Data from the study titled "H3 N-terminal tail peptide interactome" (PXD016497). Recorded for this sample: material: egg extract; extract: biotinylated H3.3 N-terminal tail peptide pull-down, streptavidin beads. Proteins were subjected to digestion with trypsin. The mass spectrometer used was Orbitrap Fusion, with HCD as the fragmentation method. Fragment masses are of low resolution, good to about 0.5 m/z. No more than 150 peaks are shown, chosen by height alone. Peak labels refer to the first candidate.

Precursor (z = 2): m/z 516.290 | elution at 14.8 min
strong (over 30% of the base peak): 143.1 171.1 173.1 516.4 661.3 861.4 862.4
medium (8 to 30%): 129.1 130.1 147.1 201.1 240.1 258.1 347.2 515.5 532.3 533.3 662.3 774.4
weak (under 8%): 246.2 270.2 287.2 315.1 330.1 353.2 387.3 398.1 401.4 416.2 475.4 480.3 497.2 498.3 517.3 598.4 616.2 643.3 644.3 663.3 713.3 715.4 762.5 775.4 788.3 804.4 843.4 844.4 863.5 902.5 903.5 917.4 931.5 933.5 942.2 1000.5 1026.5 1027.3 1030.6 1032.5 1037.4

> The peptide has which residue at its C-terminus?
K, that is, lysine.

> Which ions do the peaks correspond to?
m/z 129.1: y1-H2O
m/z 143.1: a2
m/z 147.1: y1
m/z 171.1: b2
m/z 240.1: b3-H2O
m/z 246.2: y2
m/z 258.1: b3
m/z 330.1: y3-NH3
m/z 347.2: y3
m/z 353.2: b4-H2O
m/z 475.4: y4
m/z 532.3: y5
m/z 533.3: y5 iso1
m/z 643.3: y6-H2O
m/z 661.3: y6
m/z 662.3: y6 iso1
m/z 774.4: y7
m/z 775.4: y7 iso1
m/z 843.4: y8-H2O
m/z 844.4: y8-NH3
m/z 861.4: y8
m/z 862.4: y8 iso1

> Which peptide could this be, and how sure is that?
1. AVSIEGQTVK, high

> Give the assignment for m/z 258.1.
That peak, m/z 258.1, is b3: the first 3 residues (AVS), charge 1+.

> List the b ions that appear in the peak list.
b2 and b3.

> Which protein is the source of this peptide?
Translation initiation factor eIF2B subunit delta (eif2b4.L, A0A8J1KPQ8), residues 178 to 187 (other genes whose proteins hold it: 2).